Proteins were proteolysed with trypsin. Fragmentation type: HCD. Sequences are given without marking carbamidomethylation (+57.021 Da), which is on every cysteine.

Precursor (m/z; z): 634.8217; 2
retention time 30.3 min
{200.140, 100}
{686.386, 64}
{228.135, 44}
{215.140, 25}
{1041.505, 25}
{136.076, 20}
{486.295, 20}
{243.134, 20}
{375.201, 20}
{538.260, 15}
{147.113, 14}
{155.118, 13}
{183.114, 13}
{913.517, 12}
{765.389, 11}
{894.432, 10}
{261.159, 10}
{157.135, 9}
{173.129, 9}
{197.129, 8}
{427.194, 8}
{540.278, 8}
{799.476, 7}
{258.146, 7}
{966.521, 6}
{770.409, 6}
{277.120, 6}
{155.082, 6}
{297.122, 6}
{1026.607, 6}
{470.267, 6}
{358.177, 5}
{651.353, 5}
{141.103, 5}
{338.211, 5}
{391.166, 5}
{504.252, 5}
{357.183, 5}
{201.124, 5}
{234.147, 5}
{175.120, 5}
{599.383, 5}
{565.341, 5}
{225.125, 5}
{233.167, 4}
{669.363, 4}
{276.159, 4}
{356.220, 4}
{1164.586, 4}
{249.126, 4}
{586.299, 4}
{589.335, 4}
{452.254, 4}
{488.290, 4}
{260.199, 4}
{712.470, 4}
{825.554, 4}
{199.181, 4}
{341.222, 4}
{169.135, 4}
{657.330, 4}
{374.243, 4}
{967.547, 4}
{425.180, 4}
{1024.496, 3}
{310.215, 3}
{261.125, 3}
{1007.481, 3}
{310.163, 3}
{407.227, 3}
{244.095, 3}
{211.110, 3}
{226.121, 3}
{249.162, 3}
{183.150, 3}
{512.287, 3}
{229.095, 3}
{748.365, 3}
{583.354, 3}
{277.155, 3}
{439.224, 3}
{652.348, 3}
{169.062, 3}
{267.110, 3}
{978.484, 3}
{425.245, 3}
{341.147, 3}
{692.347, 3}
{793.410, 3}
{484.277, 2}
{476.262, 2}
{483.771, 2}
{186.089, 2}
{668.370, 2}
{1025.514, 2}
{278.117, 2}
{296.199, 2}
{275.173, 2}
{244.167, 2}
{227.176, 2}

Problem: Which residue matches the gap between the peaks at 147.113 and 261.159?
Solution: The match is asparagine (N): gap 114.046, residue mass 114.043.

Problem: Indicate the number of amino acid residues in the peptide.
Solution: Its length is 10 residues.

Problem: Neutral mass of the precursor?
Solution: That works out to 1267.629 Da: (m/z − 1.00728) × 2.

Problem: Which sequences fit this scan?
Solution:
1) NIFENLYNNK - very strong

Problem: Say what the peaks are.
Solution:
imm(Y)	136.08
y1	147.11
a2	200.14
b2-NH3	211.11
b2	228.14
y2	261.16
b3-NH3	358.18
b3	375.20
b4	504.25
y4	538.26
y5	651.35
y6-NH3	748.37
y6	765.39
b7	894.43
y8	1041.51
Likely co-fragmented peptide: ELLNIPTNNIK [z=2] - b2 243.13, y2 260.20, b3 356.22, y3 374.24, y5 589.34, y6 686.39, y8 913.52